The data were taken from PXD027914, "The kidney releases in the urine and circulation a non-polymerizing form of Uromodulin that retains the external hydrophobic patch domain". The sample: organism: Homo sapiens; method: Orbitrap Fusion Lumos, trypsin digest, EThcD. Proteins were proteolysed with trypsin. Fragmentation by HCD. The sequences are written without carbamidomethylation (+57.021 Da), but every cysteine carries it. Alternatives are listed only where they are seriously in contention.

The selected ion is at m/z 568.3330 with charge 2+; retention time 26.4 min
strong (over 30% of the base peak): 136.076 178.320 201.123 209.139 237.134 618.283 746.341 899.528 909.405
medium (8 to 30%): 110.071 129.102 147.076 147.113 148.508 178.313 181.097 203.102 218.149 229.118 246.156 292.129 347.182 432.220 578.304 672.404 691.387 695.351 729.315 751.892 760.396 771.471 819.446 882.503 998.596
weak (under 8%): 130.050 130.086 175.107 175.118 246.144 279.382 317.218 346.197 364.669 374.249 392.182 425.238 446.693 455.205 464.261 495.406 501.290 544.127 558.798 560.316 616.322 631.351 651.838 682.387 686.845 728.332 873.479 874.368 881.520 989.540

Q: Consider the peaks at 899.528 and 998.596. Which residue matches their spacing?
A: A residue mass of 99.068, that of valine (V), matches the observed gap of 99.068.

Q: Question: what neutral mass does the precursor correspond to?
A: 1134.651 Da, where the mass equals 2 times (m/z − 1.00728).

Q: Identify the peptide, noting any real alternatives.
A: HVQVGGLQVAK (confidence 99%)

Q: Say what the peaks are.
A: imm H at 110.071, y1-18 at 129.102, y1-17 at 130.086, y1 at 147.113, y2-17 at 201.123, a2 at 209.139, y2 at 218.149, b2 at 237.134, y3 at 317.218, b7^2 at 346.197, b3-18 at 347.182, b4 at 464.261, b6 at 578.304, y7 at 672.404, b7 at 691.387, y8 at 771.471, b8 at 819.446, y9-17 at 882.503, y9 at 899.528, y10 at 998.596

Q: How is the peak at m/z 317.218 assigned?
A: For m/z 317.218, the assignment is y3: the last 3 residues (VAK), charge 1+.

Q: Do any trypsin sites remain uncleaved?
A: The peptide contains none.

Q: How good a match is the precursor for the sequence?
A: The calculated value is m/z 568.3327, and the resulting error is +0.4 ppm.